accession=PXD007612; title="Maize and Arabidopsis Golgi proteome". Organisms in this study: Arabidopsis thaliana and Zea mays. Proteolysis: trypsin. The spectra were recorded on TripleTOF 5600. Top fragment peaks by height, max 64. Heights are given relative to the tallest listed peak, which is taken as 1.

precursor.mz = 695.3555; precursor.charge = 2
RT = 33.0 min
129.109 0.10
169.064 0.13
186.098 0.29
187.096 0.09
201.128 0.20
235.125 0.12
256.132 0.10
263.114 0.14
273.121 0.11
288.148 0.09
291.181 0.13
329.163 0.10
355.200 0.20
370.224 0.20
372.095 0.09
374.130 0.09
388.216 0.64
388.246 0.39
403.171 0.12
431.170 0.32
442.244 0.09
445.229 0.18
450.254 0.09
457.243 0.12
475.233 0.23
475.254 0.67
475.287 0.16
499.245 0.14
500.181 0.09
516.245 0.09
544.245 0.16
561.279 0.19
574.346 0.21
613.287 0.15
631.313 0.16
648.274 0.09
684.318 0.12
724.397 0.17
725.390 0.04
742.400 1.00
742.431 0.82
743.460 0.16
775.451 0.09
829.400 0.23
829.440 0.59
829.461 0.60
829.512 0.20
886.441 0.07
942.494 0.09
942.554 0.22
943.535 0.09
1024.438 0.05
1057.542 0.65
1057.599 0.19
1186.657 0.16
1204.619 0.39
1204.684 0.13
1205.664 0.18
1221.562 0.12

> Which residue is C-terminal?
K = lysine.

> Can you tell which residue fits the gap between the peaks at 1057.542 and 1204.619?
A residue mass of 147.068, that of phenylalanine (F), matches the observed gap of 147.077.

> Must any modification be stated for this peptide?
None.

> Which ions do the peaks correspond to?
y4 = 388.22, y5 +S = 475.25, y8 +PAV = 742.40, y9 +S = 829.44, y10 +L = 942.55, y11 +D = 1057.54, y12 +F = 1204.62, b5 = 561.28, b6 +S = 648.27, y5-H2O = 457.24, y8-H2O = 724.40, y8-NH3 = 725.39, y12-H2O = 1186.66, b2-NH3 = 169.06, b4-NH3 = 431.17, b5-NH3 = 544.25, internal SPA = 256.13, internal SPAV = 355.20

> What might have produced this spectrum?
GQFDLSPAVSPSGK, probability 0.99

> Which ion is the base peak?
m/z: 742.400 | Ion: y8 | Description: the last 8 residues (PAVSPSGK), charge 1+

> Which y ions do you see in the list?
y4, y5, y8, y9, y10, y11 and y12.

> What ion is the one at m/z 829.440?
m/z 829.440 is due to y9, that is, the last 9 residues (SPAVSPSGK), charge 1+.